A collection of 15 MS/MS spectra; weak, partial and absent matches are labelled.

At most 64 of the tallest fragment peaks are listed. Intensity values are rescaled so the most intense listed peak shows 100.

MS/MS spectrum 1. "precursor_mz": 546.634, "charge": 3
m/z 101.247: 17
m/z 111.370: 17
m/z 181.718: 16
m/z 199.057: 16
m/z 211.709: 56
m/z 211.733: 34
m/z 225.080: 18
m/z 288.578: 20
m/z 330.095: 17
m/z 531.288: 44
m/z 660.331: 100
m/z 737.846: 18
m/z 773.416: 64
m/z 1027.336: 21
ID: YTNFILIIEEINR 90%
Modifications: none
Elemental formula: C76H120N18O22
Share of listed intensity explained: 45%
Annotated peaks: y4 531.288, y5 660.331, y6 773.416

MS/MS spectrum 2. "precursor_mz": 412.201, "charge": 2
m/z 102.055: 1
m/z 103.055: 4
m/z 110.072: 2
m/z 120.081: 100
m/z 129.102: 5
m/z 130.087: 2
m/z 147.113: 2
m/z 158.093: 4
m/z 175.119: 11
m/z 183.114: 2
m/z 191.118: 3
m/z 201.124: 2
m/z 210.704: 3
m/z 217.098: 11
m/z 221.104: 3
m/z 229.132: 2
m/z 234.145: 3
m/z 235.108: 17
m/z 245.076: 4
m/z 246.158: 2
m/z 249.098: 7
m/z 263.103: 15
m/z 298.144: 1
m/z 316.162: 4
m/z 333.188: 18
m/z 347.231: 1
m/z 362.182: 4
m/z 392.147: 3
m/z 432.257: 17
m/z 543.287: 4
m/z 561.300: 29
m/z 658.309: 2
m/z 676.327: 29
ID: FDEVSAR 99%
Modifications: none
Elemental formula: C35H54N10O13
Share of listed intensity explained: 82%
Annotated peaks: y1 175.119, y2 246.158, y3 333.188, y4 432.257, y5 561.300, y6 676.327, b2 263.103, b3 392.147, y1-NH3 158.093, y2-NH3 229.132, y3-NH3 316.162, y5-H2O 543.287, a2 235.108, DE internal 245.076, immonium E 102.055, immonium F 120.081

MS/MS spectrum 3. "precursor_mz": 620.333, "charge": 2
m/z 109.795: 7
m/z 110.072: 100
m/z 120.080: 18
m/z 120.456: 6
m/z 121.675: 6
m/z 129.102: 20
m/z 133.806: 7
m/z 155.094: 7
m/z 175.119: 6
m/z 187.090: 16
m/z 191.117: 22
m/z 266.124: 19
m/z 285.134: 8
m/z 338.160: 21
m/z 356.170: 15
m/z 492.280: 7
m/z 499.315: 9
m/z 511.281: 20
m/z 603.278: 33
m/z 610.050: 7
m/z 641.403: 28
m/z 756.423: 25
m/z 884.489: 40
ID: AFHQDIRPQK 90%
Modifications: none
Elemental formula: C55H86N18O15
Share of listed intensity explained: 75%
Annotated peaks: y5 641.403, y6 756.423, y7 884.489, y8²⁺ 511.281, b3 356.170, y1-H2O 129.102, b3-H2O 338.160, a2 191.117, HQ internal 266.124, FH internal 285.134, immonium H 110.072, immonium F 120.080

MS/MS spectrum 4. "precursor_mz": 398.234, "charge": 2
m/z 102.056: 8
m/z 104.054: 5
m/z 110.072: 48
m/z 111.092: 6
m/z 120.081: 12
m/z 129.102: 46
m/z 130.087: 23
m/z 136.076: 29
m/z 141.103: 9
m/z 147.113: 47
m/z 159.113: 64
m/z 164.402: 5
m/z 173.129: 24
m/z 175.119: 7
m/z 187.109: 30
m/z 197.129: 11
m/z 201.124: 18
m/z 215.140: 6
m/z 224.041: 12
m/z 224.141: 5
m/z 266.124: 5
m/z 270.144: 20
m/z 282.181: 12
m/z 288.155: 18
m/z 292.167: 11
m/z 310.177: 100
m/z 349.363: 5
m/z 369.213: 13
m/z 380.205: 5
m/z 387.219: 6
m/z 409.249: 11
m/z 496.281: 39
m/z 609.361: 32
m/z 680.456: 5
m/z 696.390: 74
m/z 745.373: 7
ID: VSISVYK 99%
Modifications: none
Elemental formula: C37H62N8O11
Share of listed intensity explained: 80%
Annotated peaks: y1 147.113, y2 310.177, y3 409.249, y4 496.281, y5 609.361, y6 696.390, b2 187.109, b4 387.219, y1-H2O 129.102, y1-NH3 130.087, y2-H2O 292.167, b3-H2O 282.181, b4-H2O 369.213, a2 159.113, SI-CO internal 173.129, SI internal 201.124, SIS-H2O internal 270.144, SIS internal 288.155, immonium Y 136.076

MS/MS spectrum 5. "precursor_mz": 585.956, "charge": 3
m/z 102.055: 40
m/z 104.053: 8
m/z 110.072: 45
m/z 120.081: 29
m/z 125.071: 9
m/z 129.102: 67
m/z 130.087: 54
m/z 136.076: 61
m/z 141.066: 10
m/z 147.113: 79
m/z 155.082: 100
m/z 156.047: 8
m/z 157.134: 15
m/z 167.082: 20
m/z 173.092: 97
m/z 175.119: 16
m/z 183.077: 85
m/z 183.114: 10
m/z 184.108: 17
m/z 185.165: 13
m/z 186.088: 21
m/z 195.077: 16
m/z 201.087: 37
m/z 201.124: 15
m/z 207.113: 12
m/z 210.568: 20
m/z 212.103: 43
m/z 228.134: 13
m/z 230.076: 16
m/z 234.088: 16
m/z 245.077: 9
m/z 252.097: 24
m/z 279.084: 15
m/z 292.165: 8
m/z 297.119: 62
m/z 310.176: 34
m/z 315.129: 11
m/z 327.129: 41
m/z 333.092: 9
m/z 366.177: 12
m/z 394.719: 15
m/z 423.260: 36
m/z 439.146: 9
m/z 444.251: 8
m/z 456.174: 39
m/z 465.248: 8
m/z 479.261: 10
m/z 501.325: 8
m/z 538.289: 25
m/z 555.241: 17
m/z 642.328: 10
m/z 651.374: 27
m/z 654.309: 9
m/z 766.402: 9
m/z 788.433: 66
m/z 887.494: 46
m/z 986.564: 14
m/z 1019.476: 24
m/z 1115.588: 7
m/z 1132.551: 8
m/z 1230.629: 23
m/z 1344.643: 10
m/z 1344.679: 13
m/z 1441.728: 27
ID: EANPNDEVVHIDLYK 99%
Modifications: none
Elemental formula: C77H118N20O27
Share of listed intensity explained: 72%
Annotated peaks: y1 147.113, y2 310.176, y3 423.260, y4 538.289, y5 651.374, y6 788.433, y6²⁺ 394.719, y7 887.494, y7²⁺ 444.251, y8 986.564, y10 1230.629, y11 1344.679, y12 1441.728, b2 201.087, b3 315.129, y1-H2O 129.102, y1-NH3 130.087, y2-H2O 292.165, b2-H2O 183.077, b3-H2O 297.119, a1 102.055, a2 173.092, NP-CO internal 184.108, AN internal 186.088, NP internal 212.103, ND internal 230.076, DE internal 245.077, PND internal 327.129, HID internal 366.177, PNDE internal 456.174, EVVH internal 465.248, HIDL internal 479.261, PNDEV internal 555.241, PNDEVV internal 654.309, immonium H 110.072, immonium Y 136.076

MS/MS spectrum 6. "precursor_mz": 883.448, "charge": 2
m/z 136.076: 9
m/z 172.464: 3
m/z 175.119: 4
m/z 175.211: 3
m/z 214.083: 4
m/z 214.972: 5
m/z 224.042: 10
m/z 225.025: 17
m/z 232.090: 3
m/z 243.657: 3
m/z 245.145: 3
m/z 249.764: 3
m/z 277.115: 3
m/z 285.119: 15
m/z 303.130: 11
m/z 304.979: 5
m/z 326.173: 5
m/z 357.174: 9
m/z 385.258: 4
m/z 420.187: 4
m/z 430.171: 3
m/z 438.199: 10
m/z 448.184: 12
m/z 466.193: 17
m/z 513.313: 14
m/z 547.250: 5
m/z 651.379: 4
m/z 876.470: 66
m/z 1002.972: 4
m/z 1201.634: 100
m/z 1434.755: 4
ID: SGSAYVPIDPEHPIQR 90%
Modifications: none
Elemental formula: C78H120N22O25
Share of listed intensity explained: 76%
Annotated peaks: y1 175.119, y4 513.313, y7 876.470, y10 1201.634, b3 232.090, b4 303.130, b5 466.193, b3-H2O 214.083, b4-H2O 285.119, b5-H2O 448.184, b6-H2O 547.250, a5 438.199, PID internal 326.173, immonium Y 136.076

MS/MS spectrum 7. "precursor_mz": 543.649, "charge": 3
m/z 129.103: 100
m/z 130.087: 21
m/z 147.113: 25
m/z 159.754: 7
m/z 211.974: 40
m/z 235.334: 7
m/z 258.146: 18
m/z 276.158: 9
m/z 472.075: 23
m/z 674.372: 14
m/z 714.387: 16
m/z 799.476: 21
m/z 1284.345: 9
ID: IRGAGTGTIKIEGVEK 90%
Modifications: none
Elemental formula: C70H125N21O23
Share of listed intensity explained: 65%
Annotated peaks: y1 147.113, y2 276.158, y6 674.372, b8 714.387, y1-H2O 129.103, y1-NH3 130.087, y2-H2O 258.146

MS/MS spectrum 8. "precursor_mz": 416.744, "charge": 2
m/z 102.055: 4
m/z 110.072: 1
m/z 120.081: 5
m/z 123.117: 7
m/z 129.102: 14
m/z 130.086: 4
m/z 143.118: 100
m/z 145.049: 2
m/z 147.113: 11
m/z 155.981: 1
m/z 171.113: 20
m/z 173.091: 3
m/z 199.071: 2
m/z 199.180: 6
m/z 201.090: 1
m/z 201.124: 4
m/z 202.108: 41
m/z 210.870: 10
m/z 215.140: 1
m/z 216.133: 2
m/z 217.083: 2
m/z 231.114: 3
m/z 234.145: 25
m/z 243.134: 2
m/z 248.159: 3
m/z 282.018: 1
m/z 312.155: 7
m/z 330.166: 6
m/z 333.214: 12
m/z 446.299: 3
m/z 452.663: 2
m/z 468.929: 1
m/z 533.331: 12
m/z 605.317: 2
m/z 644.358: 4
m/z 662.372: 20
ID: GLESIVSK 95%
Modifications: none
Elemental formula: C36H65N9O13
Share of listed intensity explained: 74%
Annotated peaks: y1 147.113, y2 234.145, y3 333.214, y4 446.299, y5 533.331, y6 662.372, b2 171.113, y1-H2O 129.102, y1-NH3 130.086, y2-H2O 216.133, y4-NH3²⁺ 215.140, y6-H2O 644.358, a2 143.118, ES-H2O internal 199.071, SI internal 201.124, ES internal 217.083, LE internal 243.134, LES-H2O internal 312.155, LES internal 330.166, immonium E 102.055

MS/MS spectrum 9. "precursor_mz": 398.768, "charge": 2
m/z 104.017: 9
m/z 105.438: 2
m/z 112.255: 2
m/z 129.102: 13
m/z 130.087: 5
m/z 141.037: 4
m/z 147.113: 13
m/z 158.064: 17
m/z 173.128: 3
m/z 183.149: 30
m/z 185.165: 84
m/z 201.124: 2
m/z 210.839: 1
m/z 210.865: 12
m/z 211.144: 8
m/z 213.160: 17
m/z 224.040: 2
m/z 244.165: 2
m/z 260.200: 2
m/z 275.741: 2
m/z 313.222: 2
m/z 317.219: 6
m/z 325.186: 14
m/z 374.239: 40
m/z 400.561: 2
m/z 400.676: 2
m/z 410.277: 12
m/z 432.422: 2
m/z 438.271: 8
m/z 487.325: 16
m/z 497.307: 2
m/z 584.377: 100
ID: VLPIGGLK 95%
Modifications: none
Elemental formula: C38H69N9O9
Share of listed intensity explained: 82%
Annotated peaks: y1 147.113, y2 260.200, y3 317.219, y4 374.239, y5 487.325, y5²⁺ 244.165, y6 584.377, b2 213.160, y1-H2O 129.102, y1-NH3 130.087, a2 185.165, LP-CO internal 183.149, LP internal 211.144, PIGG internal 325.186, PIGGL internal 438.271

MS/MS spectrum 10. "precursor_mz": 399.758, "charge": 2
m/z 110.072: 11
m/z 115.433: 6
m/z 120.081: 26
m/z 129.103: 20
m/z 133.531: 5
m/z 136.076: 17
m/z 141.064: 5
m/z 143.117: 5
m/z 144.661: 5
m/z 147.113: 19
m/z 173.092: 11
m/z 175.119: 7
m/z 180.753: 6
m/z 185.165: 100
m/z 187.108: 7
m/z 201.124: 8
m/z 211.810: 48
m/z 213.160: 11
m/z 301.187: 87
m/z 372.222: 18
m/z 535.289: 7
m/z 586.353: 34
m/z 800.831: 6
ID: VILTAPGK 70%
Annotated peaks: y1 147.113, y3 301.187, y4 372.222, y6 586.353, b2 213.160, y1-H2O 129.103, y2-NH3 187.108, a2 185.165, TA internal 173.092

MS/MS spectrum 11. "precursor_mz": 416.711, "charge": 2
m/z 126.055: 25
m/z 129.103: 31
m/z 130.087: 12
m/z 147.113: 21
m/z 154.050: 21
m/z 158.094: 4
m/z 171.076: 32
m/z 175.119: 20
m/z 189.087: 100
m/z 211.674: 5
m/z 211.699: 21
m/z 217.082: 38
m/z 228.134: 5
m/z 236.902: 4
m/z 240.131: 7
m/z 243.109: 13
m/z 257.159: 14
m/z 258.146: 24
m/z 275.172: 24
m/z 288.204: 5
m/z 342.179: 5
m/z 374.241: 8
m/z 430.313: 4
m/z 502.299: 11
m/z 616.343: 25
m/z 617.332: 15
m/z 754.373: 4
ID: SENGAVQK 90%
Modifications: none
Elemental formula: C33H57N11O14
Share of listed intensity explained: 66%
Annotated peaks: y1 147.113, y2 275.172, y3 374.241, y5 502.299, y6 616.343, b2 217.082, y1-H2O 129.103, y1-NH3 130.087, y2-H2O 257.159, y2-NH3 258.146, a2 189.087, VQ internal 228.134, NGA internal 243.109, NGAV internal 342.179

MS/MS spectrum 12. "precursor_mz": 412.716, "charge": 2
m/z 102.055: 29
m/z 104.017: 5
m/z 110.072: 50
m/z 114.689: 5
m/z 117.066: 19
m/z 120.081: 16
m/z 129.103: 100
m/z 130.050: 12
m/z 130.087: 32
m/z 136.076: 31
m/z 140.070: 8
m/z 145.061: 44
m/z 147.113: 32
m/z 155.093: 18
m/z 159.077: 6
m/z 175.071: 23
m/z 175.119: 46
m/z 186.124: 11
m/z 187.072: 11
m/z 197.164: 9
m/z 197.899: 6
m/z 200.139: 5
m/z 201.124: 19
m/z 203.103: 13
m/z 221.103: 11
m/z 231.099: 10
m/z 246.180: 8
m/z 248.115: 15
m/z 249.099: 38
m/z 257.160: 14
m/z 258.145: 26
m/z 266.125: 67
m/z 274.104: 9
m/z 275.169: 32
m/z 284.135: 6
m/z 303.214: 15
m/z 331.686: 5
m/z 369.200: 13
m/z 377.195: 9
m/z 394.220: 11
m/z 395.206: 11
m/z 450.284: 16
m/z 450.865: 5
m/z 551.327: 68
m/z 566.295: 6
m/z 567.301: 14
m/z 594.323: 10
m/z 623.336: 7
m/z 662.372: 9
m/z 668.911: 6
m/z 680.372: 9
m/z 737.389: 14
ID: SGETFKR 95%
Modifications: none
Elemental formula: C35H57N11O12
Share of listed intensity explained: 30%
Annotated peaks: y1 175.119, y2 303.214, y3 450.284, y4 551.327, y5 680.372, y6 737.389, y6²⁺ 369.200, b2 145.061, b3 274.104, y5-H2O²⁺ 331.686, a2 117.066, immonium E 102.055, immonium F 120.081

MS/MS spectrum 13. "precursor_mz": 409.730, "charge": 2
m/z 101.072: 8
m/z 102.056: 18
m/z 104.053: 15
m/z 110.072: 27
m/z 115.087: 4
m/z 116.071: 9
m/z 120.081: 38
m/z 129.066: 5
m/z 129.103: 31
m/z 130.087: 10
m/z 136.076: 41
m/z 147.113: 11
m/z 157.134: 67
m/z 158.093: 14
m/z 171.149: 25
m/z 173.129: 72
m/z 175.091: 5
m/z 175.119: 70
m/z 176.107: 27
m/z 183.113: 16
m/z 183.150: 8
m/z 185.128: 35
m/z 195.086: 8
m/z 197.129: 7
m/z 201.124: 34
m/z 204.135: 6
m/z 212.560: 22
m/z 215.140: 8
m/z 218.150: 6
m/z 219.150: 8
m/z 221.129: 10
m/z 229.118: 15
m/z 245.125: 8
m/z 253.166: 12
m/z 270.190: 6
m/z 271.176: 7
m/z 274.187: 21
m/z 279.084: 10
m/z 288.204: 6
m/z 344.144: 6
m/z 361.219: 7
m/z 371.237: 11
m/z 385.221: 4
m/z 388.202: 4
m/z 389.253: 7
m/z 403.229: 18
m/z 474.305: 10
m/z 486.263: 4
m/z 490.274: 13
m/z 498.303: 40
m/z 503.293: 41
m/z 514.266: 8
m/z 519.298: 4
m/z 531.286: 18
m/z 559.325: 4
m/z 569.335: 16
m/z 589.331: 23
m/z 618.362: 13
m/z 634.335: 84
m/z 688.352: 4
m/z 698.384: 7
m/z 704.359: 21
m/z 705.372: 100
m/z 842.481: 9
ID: IAMNTIR 98%
Modifications: none
Elemental formula: C34H63N11O10S
Share of listed intensity explained: 38%
Annotated peaks: y1 175.119, y2 288.204, y3 389.253, y4 503.293, y5 634.335, y6 705.372, b2 185.128, y1-NH3 158.093, y2-H2O 270.190, y2-NH3 271.176, y3-H2O 371.237, y4-NH3 486.263, a2 157.134, immonium M 104.053

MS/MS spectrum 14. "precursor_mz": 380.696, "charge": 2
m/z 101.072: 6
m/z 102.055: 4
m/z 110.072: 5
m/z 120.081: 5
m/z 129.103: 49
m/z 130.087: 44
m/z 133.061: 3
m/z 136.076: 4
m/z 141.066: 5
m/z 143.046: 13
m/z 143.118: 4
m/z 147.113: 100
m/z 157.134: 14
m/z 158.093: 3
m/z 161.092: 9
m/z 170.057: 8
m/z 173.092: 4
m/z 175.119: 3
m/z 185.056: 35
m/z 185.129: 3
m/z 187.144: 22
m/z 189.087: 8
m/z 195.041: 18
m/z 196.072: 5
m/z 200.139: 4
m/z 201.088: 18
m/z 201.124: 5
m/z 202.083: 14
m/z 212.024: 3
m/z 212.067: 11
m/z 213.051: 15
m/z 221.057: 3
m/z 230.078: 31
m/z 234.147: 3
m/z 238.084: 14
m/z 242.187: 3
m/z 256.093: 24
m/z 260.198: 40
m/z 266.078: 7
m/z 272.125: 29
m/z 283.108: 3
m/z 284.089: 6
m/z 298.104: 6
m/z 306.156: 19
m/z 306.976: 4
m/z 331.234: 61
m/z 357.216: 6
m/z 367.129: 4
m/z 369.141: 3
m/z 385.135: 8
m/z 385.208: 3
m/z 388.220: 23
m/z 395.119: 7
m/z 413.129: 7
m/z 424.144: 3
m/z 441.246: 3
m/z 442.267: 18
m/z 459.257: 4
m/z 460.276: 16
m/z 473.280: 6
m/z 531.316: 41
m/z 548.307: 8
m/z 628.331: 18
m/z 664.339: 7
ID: DNAEALK 95%
Modifications: none
Elemental formula: C31H53N9O13
Share of listed intensity explained: 63%
Annotated peaks: y1 147.113, y2 260.198, y3 331.234, y4 460.276, y5 531.316, b2 230.078, y1-H2O 129.103, y1-NH3 130.087, y2-H2O 242.187, y4-H2O 442.267, y6-NH3 628.331, b2-H2O 212.067, b2-NH3 213.051, b3-H2O 283.108, b3-NH3 284.089, b4-NH3 413.129, a2 202.083, AL-CO internal 157.134, AE-CO internal 173.092, AL internal 185.129, AE internal 201.088, AEA internal 272.125, AEAL internal 385.208, immonium E 102.055

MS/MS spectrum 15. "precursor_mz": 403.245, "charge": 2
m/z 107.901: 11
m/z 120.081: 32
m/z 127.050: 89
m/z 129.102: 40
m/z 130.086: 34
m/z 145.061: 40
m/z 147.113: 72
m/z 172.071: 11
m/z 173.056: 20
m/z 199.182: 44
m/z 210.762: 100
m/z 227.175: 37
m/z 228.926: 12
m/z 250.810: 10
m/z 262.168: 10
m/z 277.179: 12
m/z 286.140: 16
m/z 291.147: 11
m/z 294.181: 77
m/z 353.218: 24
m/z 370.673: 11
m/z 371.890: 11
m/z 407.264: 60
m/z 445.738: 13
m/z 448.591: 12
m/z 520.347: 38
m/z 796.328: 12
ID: GDLILFK 85%
Modifications: none
Elemental formula: C39H64N8O10
Share of listed intensity explained: 60%
Annotated peaks: y1 147.113, y2 294.181, y3 407.264, y4 520.347, b2 173.056, b3 286.140, y1-H2O 129.102, y1-NH3 130.086, a2 145.061, LI-CO internal 199.182, LI internal 227.175, immonium F 120.081

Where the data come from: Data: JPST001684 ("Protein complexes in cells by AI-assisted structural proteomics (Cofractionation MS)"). The sample derives from Bacillus subtilis subsp. subtilis str. 168. Cleavage enzyme: trypsin. Which instrument? Q Exactive.